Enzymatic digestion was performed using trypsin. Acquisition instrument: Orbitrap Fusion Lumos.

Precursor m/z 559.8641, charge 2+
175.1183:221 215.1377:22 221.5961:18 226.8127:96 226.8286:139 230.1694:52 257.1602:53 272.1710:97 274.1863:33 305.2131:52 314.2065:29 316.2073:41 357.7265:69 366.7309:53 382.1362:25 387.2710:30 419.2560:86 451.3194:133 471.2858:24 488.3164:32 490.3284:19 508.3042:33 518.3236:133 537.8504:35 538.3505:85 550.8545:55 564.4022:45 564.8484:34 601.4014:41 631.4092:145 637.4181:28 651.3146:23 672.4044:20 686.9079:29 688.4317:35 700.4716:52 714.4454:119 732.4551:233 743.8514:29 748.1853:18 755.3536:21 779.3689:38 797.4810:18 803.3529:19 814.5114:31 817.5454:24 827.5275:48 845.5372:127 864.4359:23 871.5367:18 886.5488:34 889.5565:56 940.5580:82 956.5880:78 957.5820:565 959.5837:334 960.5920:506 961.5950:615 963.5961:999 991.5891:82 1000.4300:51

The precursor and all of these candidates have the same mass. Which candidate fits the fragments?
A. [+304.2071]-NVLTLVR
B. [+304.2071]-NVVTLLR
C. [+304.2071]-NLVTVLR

The answer is A. Per candidate, the matched b and y ions number 11 for A, 5 for B and 7 for C.

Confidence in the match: 99%
Assignments: 732.46 b4, 175.12 y1, 631.41 b3, 518.32 b2, 845.54 b5, 714.45 b4-H2O, 419.26 b1, 550.85 parent-H2O²⁺, 257.16 y2-NH3, 305.21 whole tag, 700.47 y6, 827.53 b5-H2O, 601.40 y5, 274.19 y2, 488.32 y4, 387.27 y3, 314.21 int VLT, 817.55 a5, 471.29 y4-NH3, 490.33 a2